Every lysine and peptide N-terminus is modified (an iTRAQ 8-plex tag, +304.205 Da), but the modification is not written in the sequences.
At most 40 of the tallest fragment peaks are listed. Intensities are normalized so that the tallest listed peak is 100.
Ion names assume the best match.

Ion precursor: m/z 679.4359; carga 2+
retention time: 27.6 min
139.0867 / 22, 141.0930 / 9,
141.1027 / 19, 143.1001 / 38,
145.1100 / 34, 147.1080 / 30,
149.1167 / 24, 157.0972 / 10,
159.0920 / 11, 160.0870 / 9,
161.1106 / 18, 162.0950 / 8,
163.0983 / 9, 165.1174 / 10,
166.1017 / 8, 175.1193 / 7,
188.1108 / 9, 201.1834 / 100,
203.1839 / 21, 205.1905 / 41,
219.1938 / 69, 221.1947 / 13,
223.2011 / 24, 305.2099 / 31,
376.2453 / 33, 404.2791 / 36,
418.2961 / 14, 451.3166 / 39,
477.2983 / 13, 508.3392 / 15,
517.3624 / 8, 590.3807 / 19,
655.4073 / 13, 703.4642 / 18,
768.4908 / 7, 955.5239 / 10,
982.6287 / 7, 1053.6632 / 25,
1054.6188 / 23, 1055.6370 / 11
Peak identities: y1+ +K at 451.32 | y2+ +G at 508.34 | y3+ +F at 655.41 | y4+ +L at 768.49 | y6+ +TL at 982.63 | b1+ +A at 376.25 | b2+ +T at 477.30 | b3+ +L at 590.38 | b4+ +L at 703.46 | tag ion at 305.21
First choice: ATLLFGK
Certainty: 99%
Next best: none found
Mods: only the fixed ones | Error: -1.3 ppm | Order taken from the database: none

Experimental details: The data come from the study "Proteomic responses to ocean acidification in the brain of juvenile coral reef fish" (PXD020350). The sample was sourced from Acanthochromis polyacanthus. Experimental condition: material: whole brain; time: juvenile, 5 weeks old; extract: protein, tryptic peptides, SCX fractionated; mixed channels: control and elevated CO2 (short-term, long-term, inter-generational) for sensitive and tolerant parental phenotypes. Protease: trypsin. The instrument used was Q Exactive HF.